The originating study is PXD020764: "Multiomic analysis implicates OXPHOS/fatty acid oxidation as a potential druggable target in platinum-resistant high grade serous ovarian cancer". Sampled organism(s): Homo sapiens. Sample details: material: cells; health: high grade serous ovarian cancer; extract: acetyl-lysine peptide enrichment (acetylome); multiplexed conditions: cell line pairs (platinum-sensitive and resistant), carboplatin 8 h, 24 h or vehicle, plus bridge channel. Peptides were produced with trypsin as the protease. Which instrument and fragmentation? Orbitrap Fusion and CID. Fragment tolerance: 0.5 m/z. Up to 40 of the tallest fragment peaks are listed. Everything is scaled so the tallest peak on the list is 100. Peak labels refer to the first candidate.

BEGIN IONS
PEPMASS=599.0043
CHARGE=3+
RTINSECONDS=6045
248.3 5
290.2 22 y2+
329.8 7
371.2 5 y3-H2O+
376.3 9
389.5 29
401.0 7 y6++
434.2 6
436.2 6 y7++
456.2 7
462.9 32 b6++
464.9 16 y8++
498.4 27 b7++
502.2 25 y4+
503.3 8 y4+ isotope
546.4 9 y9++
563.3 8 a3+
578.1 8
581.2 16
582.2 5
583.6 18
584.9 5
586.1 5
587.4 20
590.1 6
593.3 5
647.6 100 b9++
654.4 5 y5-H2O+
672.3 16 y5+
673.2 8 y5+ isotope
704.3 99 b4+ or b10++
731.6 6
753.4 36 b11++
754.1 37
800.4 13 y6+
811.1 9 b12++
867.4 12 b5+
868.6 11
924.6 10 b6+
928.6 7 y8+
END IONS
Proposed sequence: (+229.16)-FVDLYGAQK(+42.01)IVDR
P(correct): 99%
Also possible: -
Modified residues: a TMT 6/10/11-plex tag on the N-terminus and acetylation on K9; Precursor error: +1.8 ppm; Share of listed intensity explained: 70%; Species: Homo sapiens